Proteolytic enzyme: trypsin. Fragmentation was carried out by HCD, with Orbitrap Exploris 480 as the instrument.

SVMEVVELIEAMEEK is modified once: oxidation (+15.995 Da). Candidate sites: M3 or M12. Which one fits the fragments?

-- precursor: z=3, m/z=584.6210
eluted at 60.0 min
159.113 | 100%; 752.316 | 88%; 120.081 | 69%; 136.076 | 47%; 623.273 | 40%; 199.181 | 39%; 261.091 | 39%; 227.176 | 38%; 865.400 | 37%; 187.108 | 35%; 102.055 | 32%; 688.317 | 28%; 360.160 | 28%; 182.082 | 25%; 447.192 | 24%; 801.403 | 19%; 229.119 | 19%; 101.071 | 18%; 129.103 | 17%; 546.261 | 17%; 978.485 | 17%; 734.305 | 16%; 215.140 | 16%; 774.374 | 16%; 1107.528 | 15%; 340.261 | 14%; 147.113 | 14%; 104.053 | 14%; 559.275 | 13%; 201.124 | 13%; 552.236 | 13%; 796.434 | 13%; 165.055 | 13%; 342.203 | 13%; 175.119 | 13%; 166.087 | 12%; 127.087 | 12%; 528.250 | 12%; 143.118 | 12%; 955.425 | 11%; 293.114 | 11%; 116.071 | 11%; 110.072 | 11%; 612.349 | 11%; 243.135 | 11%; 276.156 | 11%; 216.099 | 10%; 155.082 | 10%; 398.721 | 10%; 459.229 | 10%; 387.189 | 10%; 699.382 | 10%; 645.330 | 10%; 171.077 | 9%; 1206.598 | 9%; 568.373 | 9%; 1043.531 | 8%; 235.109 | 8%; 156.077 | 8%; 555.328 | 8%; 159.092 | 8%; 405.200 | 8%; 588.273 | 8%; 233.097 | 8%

The site that agrees with y5 at 623.273, y6 at 752.316 and y7 at 865.400 is M12 and not M3. The modification is assigned to M12: SVMEVVELIEAM[+15.9949]EEK.

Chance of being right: 0.99
Identified fragments: {"y1": 147.113, "y2": 276.156, "y3": 405.200, "y4": 552.236, "y5": 623.273, "y6": 752.316, "y7": 865.400, "y8": 978.485, "y9": 1107.528, "y10": 1206.598, "b2": 187.108, "b4": 447.192, "b5": 546.261, "b6": 645.330, "b7": 774.374, "y1-18": 129.103, "y3-18": 387.189, "y5-64": 559.275, "y6-64": 688.317, "y6-18": 734.305, "y7-64": 801.403, "y9-64": 1043.531, "b5-18": 528.250, "a2": 159.113, "internal LI-28": 199.181, "internal EV-28": 201.124, "internal EL-28": 215.140, "internal LI": 227.176, "internal EV": 229.119, "internal ME-28": 233.097, "internal EL": 243.135, "internal ME": 261.091, "internal VEL": 342.203, "internal VME": 360.160, "internal VMEV": 459.229, "Imm-E": 102.055, "Imm-M": 104.053}